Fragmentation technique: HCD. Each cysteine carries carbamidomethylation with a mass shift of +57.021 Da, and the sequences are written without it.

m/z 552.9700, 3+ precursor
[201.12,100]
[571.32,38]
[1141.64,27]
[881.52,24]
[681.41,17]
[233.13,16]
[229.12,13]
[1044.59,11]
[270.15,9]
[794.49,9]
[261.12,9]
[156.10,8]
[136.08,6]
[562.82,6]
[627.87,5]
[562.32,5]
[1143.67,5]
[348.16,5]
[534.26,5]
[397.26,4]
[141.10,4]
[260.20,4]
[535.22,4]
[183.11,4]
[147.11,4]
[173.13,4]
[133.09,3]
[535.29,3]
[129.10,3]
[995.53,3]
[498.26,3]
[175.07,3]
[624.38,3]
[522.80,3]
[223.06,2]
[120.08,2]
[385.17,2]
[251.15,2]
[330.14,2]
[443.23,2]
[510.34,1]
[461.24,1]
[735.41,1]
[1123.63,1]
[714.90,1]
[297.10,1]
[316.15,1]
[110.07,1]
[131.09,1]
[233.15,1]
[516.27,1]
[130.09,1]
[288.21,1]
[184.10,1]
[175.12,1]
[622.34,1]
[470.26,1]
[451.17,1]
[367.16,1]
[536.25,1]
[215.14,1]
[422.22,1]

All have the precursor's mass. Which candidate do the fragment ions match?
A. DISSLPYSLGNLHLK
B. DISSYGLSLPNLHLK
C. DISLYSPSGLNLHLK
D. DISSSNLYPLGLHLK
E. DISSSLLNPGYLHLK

Which one? A, DISSLPYSLGNLHLK. Matched b and y ions by option: 17 for A, 9 for B, 10 for C, 8 for D and 8 for E.

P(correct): 99%
Annotation: 110.07 = immonium H, 129.10 = y1-H2O, 130.09 = y1-NH3, 136.08 = immonium Y, 147.11 = y1, 175.07 = internal SS, 201.12 = a2, 229.12 = b2, 233.13 = internal PY-CO, 251.15 = internal LH, 260.20 = y2, 261.12 = internal PY, 316.15 = b3, 330.14 = internal PYS-H2O, 348.16 = internal PYS, 385.17 = b4-H2O, 397.26 = y3, 422.22 = internal GNLH, 461.24 = internal SLPY, 498.26 = b5-H2O, 510.34 = y4, 516.27 = b5, 522.80 = y9 2+, 562.32 = y10-H2O 2+, 562.82 = y10-NH3 2+, 571.32 = y10 2+, 624.38 = y5, 627.87 = y11 2+, 681.41 = y6, 714.90 = y13 2+, 794.49 = y7, 881.52 = y8, 1044.59 = y9, 1123.63 = y10-H2O, 1141.64 = y10